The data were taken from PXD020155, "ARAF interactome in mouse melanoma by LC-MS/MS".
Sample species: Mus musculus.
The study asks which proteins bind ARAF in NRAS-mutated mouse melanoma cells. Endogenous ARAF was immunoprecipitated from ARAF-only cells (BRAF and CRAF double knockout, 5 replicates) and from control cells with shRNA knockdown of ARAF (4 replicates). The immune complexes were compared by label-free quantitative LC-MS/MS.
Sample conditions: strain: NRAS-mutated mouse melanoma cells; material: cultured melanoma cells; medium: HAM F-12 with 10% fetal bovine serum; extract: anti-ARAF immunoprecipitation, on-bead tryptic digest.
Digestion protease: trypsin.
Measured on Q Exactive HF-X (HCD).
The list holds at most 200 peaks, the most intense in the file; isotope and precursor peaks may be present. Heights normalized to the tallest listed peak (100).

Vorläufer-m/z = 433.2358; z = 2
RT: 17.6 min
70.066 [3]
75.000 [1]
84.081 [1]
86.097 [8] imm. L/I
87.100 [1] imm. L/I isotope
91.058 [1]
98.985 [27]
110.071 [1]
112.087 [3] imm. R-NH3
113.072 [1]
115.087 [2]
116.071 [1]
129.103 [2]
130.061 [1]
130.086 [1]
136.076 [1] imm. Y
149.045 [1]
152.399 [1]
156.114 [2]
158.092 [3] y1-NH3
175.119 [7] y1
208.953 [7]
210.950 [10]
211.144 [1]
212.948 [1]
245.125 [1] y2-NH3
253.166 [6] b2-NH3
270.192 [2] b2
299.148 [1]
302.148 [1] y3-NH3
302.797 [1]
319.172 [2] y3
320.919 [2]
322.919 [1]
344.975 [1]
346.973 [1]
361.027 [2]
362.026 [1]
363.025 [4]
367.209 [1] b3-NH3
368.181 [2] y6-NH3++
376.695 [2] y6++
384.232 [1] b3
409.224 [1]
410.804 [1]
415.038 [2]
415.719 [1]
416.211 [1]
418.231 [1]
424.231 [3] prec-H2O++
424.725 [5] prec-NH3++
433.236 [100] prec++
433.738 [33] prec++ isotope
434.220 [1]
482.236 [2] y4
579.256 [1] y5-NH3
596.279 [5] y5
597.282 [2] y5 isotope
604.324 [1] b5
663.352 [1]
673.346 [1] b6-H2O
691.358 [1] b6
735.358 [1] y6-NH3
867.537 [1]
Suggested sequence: LRNYGSR [99%]
Calculated mass: 864.4566 Da
Explained intensity: 69%
Bonds covered: 6 of 6
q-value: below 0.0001
Protein match: E3 ubiquitin-protein ligase MYCBP2 (Mycbp2, Q7TPH6)
Position in protein: 1830-1836
Neutral mass: 864.457 Da